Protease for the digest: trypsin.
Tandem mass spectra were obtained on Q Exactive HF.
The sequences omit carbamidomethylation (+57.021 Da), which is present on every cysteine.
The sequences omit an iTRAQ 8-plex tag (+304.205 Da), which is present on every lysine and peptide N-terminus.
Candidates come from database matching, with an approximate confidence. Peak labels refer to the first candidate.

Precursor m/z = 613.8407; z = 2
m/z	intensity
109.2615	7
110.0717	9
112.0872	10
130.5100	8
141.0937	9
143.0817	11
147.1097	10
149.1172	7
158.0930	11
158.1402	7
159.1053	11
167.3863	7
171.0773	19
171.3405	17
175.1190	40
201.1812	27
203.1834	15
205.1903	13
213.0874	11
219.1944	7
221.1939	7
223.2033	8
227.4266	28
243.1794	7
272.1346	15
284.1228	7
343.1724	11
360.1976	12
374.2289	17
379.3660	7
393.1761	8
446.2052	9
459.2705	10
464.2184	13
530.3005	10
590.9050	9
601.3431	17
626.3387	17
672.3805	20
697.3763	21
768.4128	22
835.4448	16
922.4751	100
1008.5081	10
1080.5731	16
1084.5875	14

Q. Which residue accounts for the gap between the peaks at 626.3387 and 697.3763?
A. The distance between the peaks is 71.0376, which fits the residue mass of alanine (A), 71.0371.

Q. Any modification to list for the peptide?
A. No.

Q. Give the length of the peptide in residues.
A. Peptide length = 9 residues.

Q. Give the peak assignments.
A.
mz,ion
112.09,R-NH3 immonium
158.09,y1-NH3+
175.12,y1+
272.13,y2-NH3+
343.17,y3-NH3+
360.20,y3+
459.27,y4+
530.30,y5+
601.34,y6+
626.34,b3+
672.38,y7+
697.38,b4+
768.41,b5+
835.44,y8+

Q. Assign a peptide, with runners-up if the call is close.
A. SYAAAVANR
Confidence: high
Next best: none close

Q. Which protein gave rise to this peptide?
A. phosphatidylinositol-3,5-bisphosphate 3-phosphatase (MTMR3, A0A452EVE8), residues 341 to 349 (not unique: other genes encoding it, 4).

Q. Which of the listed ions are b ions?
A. b3, b4 and b5.

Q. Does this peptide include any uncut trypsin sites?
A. None.